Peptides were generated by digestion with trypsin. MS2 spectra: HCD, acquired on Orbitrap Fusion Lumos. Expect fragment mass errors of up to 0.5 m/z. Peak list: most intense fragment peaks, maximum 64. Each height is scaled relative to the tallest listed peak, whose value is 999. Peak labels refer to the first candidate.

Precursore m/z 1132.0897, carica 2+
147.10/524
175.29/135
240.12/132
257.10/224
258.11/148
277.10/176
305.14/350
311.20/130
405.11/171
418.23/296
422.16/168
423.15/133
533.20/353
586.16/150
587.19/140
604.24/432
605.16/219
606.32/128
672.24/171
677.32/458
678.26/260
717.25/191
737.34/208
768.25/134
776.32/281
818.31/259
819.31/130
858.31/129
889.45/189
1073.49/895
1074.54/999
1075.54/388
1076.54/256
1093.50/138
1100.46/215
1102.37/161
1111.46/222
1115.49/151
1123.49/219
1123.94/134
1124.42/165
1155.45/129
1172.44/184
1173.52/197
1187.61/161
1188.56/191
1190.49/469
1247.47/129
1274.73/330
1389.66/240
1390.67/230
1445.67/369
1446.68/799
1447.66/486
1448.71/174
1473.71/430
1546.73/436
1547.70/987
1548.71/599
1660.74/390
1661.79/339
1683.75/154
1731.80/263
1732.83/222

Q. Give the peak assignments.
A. 147.10 y1 +K, 305.14 y3 +TG, 418.23 y4 +I, 677.32 y6 +C[Carbamidomethyl]V, 776.32 y7 +V, 889.45 y8 +L, 1073.49 y10 +PS, 1445.67 y14, 1546.73 y15 +T, 277.10 b2 +FE, 405.11 b3 +Q, 533.20 b4 +Q, 604.24 b5 +A, 717.25 b6 +L, 818.31 b7 +T, 1190.49 b11, 586.16 b5-H2O, 858.31 b8-NH3, 1172.44 b11-H2O, 1173.52 b11-NH3, 605.16 b5+i, 678.26 y6+i, 819.31 b7+i

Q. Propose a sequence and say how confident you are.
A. {"FEQQALTGDSLPSLVC[Carbamidomethyl]VITGK": 0.99}